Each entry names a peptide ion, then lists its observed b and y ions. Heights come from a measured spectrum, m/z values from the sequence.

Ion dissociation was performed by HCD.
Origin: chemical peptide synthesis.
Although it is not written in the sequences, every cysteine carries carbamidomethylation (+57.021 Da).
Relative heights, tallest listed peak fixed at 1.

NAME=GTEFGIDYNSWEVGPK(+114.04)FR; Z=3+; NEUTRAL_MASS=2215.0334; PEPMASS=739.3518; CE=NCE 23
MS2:
159.076   0.30 <b2>
175.119   0.08 <y1>
288.119   0.42 <b3>
322.187   0.09 <y2>
331.193   0.11 <y4²⁺>
359.703   0.14 <y5²⁺>
409.238   0.10 <y6²⁺>
435.187   0.17 <b4>
473.759   0.03 <y7²⁺>
492.209   0.12 <b5>
564.325   0.01 <y3>
566.799   0.04 <y8²⁺>
605.293   0.18 <b6>
610.315   0.03 <y9²⁺>
661.378   0.38 <y4>
667.336   0.07 <y10²⁺>
718.399   1.00 <y5>
748.868   0.10 <y11²⁺>
806.381   0.31 <y12²⁺>
817.468   0.37 <y6>
862.923   0.08 <y13²⁺>
891.434   0.24 <y14²⁺>
946.510   0.24 <y7>
964.968   0.11 <y15²⁺>
1021.468   0.09 <b17²⁺>
1029.489   0.02 <y16²⁺>
1084.458   0.02 <b10>
1132.590   0.07 <y8>
1219.622   0.04 <y9>
1270.537   0.02 <b11>
1333.665   0.03 <y10>
1399.580   0.02 <b12>

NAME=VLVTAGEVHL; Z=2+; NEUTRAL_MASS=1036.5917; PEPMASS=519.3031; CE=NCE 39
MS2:
213.160   0.75 <b2>
269.161   1.00 <y2>
312.228   0.03 <b3>
368.229   0.19 <y3>
497.272   0.02 <y4>
554.293   0.16 <y5>
625.330   0.17 <y6>
726.378   0.25 <y7>
825.446   0.13 <y8>
938.531   0.02 <y9>

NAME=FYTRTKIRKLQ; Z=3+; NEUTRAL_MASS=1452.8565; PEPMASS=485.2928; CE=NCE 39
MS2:
147.076   0.64 <y1>
260.160   0.05 <y2>
311.139   0.04 <b2>
388.255   0.05 <y3>
521.846   0.04 <y8²⁺>
533.811   0.10 <b8²⁺>
544.357   0.07 <y4>
572.370   0.71 <y9²⁺>
597.859   0.21 <b9²⁺>
653.901   1.00 <y10²⁺>
654.401   0.77 <b10²⁺>
657.441   0.07 <y5>
785.536   0.04 <y6>
797.430   0.04 <b6>
886.583   0.08 <y7>

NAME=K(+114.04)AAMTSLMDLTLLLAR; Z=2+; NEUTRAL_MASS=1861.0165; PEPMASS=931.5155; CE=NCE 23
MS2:
175.119   0.17 <y1>
246.156   0.29 <y2>
314.182   0.85 <b2>
359.240   0.36 <y3>
385.219   0.71 <b3>
472.324   0.36 <y4>
516.260   0.95 <b4>
617.308   0.54 <b5>
686.456   0.24 <y6>
704.340   0.34 <b6>
817.424   0.69 <b7>
914.567   0.44 <y8>
948.464   0.43 <b8>
1045.607   0.67 <y9>
1063.491   0.22 <b9>
1158.692   0.22 <y10>
1245.724   0.88 <y11>
1277.623   0.27 <b11>
1346.771   1.00 <y12>
1390.707   0.21 <b12>
1477.812   0.87 <y13>
1503.791   0.17 <b13>
1548.849   0.95 <y14>

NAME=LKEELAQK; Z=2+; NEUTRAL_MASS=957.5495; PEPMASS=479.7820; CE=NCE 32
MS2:
147.113   0.23 <y1>
242.186   0.14 <b2>
275.171   0.12 <y2>
346.208   0.14 <y3>
371.229   0.05 <b3>
423.240   0.64 <y7²⁺>
459.293   0.13 <y4>
588.335   0.14 <y5>
684.393   0.08 <b6>
717.378   1.00 <y6>
845.473   0.13 <y7>

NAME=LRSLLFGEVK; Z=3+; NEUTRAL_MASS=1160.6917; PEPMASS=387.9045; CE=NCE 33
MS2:
147.113   0.32 <y1>
246.181   0.50 <y2>
270.192   0.10 <b2>
290.160   0.07 <y5²⁺>
357.224   0.43 <b3>
375.224   0.04 <y3>
432.245   0.59 <y4>
470.309   1.00 <b4>
579.314   0.51 <y5>
583.393   0.52 <b5>
692.398   0.02 <y6>

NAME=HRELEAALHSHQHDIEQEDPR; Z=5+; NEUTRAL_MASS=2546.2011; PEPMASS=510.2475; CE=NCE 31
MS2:
175.119   0.09 <y1>
212.109   0.02 <b3²⁺>
272.172   1.00 <y2>
333.172   0.03 <b5²⁺>
353.189   0.01 <b9³⁺>
368.690   0.04 <b6²⁺>
387.199   0.02 <y3>
404.209   0.07 <b7²⁺>
460.751   0.03 <b8²⁺>
470.573   0.01 <b12³⁺>
516.241   0.07 <y4>
529.281   0.03 <b9²⁺>
554.601   0.56 <b14³⁺>
572.797   0.02 <b10²⁺>
592.296   0.06 <b15³⁺>
635.310   0.11 <b16³⁺>
641.326   0.05 <b11²⁺>
644.300   0.07 <y5>
665.337   0.03 <b5>
677.996   0.04 <b17³⁺>
705.355   0.08 <b12²⁺>
773.342   0.06 <y6>
773.885   0.02 <b13²⁺>
807.411   0.06 <b7>
831.398   0.06 <b14²⁺>
887.940   0.01 <b15²⁺>
920.495   0.05 <b8>
952.462   0.02 <b16²⁺>

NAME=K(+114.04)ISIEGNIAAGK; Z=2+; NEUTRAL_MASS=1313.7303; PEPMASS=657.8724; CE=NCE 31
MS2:
147.113   0.04 <y1>
204.134   0.12 <y2>
275.171   0.12 <y3>
346.208   0.16 <y4>
356.229   0.16 <b2>
428.730   0.01 <b7²⁺>
443.261   0.09 <b3>
459.293   0.04 <y5>
556.345   0.03 <b4>
573.336   0.02 <y6>
630.357   0.13 <y7>
742.409   0.01 <b6>
759.400   0.19 <y8>
856.452   0.04 <b7>
872.484   0.14 <y9>
959.516   1.00 <y10>
969.536   0.02 <b8>
1040.573   0.02 <b9>
1072.600   0.10 <y11>
1111.611   0.02 <b10>

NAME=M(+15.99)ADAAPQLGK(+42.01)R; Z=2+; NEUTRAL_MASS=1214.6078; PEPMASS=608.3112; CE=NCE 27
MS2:
175.119   0.06 <y1>
219.080   0.20 <b2>
334.107   0.16 <b3>
345.224   0.12 <y2>
370.724   0.09 <y6²⁺>
402.246   0.10 <y3>
405.144   0.23 <b4>
406.243   0.01 <y7²⁺>
476.181   0.33 <b5>
515.330   0.04 <y4>
643.389   0.02 <y5>
740.441   1.00 <y6>
811.478   0.19 <y7>
814.376   0.02 <b8>
882.516   0.13 <y8>
997.543   0.14 <y9>
1068.580   0.02 <y10>

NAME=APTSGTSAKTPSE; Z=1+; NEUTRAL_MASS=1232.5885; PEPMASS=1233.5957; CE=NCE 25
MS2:
332.145   0.02 <y3>
561.288   0.10 <y5>
602.278   0.03 <b7>
632.325   0.05 <y6>
673.315   0.11 <b8>
719.357   0.04 <y7>
801.410   0.40 <b9>
877.426   0.02 <y9>
902.458   1.00 <b10>
964.458   0.03 <y10>
999.511   0.03 <b11>
1065.506   0.05 <y11>
1086.543   0.05 <b12>
1162.559   0.02 <y12>